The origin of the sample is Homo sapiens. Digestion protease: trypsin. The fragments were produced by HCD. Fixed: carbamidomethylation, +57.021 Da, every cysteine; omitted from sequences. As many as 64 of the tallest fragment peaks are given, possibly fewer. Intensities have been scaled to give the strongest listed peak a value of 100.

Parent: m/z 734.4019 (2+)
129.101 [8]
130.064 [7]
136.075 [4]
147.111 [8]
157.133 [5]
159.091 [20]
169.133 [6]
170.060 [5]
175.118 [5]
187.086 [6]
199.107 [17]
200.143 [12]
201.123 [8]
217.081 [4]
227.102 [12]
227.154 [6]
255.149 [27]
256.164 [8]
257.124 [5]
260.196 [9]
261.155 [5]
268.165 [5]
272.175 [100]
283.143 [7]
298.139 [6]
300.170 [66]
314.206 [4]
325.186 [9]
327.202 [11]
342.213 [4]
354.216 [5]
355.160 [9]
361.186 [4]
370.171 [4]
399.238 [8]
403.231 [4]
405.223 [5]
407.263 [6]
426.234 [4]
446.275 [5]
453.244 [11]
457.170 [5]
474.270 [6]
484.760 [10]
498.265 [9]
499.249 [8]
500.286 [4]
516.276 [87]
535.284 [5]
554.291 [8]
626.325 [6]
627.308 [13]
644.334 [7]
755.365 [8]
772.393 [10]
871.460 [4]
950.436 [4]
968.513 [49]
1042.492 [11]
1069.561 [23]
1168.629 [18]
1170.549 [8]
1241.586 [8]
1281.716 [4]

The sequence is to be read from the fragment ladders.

For the precursor at m/z 734.4019 in charge state 2+, the neutral mass is 1466.789 Da.

y ladder as read from the C-terminus, with water plus a proton (19.018) as the base:
y1 147.111: +128.093 = K
y2 261.155: +114.044 = N
y? 516.276: +255.121 = a gap of unknown composition
y? 644.334: +128.058 = Q
y? 772.393: +128.059 = Q
y? 871.460: +99.067 = V
y? 968.513: +97.053 = P
y? 1069.561: +101.048 = T
y? 1168.629: +99.068 = V
y? 1281.716: +113.087 = L/I
MH+ exceeds the last y ion by 186.08, corresponding to W

b ladder as read from the N-terminus, with a proton (1.007) as the base:
b2 300.170: +299.163 = a mass that would fit L/I + W
b3 399.238: +99.068 = V
b4 500.286: +101.048 = T

Partial sequence: WLVTPVQQ{255.121}NK. Mass does not tell L from I, so L stands for either.

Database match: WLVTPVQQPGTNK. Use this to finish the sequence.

PGT weighs 255.122, for the gap of 255.121.
Whole peptide: calculated 1466.788 Da, measured 1466.789.

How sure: 99%
Explained peaks:
129.10 y1-H2O
147.11 y1
159.09 imm W
199.11 int TP
201.12 int VT
257.12 int QQ
261.16 y2
272.18 a2
300.17 b2
314.21 int LVT
325.19 int PVQ
370.17 int PGTN
399.24 b3
426.23 int TPVQ
453.24 int PVQQ
484.76 y9++
498.27 y5-H2O
499.25 y5-NH3
500.29 b4
516.28 y5
535.28 y10++
626.33 y6-H2O
627.31 y6-NH3
644.33 y6
755.37 y7-NH3
772.39 y7
871.46 y8
968.51 y9
1069.56 y10
1168.63 y11
1281.72 y12